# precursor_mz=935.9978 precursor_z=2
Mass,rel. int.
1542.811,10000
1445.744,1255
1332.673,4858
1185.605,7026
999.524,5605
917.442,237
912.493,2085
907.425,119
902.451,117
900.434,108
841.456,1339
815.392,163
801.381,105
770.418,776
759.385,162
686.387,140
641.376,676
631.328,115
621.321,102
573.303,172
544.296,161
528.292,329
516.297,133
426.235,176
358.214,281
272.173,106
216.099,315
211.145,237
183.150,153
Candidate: SGALPLFWSAAELAANPR (confidence 0.99)
Elemental formula: C86H131N23O24
Intensity explained: 93%
Bond coverage: 12 of 17
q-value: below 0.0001
From protein: Nuclear factor NF4 (BN1205_043690, B9Q033)
Residues: 6-23
Species: Toxoplasma gondii
Observed mass: 1869.981 Da
Order not shown by the fragments: S1-A3, A14-N16, P17-R18
Fragment annotation: int LP-28 = 183.150 | int LP = 211.145 | b3 = 216.099 | y2 = 272.173 | int PLF = 358.214 | b5 = 426.235 | y5 = 528.292 | int PLFW = 544.296 | int PLFWS = 631.328 | y6 = 641.376 | b7 = 686.387 | y7 = 770.418 | y8 = 841.456 | y9 = 912.493 | y10 = 999.524 | y11 = 1185.605 | y12 = 1332.673 | y14 = 1542.811

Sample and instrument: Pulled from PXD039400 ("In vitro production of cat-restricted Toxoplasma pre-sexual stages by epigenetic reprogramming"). Organisms in this study: Homo sapiens and Toxoplasma gondii RH. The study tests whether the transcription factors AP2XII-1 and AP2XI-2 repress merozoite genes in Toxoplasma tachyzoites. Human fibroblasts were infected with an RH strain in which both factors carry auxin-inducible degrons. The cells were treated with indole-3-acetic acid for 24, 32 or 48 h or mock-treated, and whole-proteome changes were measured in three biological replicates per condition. Sample conditions: strain: RH AP2XII-1 mAID / AP2XI-2 mAID; material: infected human foreskin fibroblast cells; genotype: AP2XII-1 and AP2XI-2 conditional double knockdown (auxin-inducible degron); treatment: indole-3-acetic acid (AP2 depletion); time: 48 h; medium: DMEM with 10% fetal bovine serum. Protease: trypsin. Instrument of acquisition: Q Exactive HF.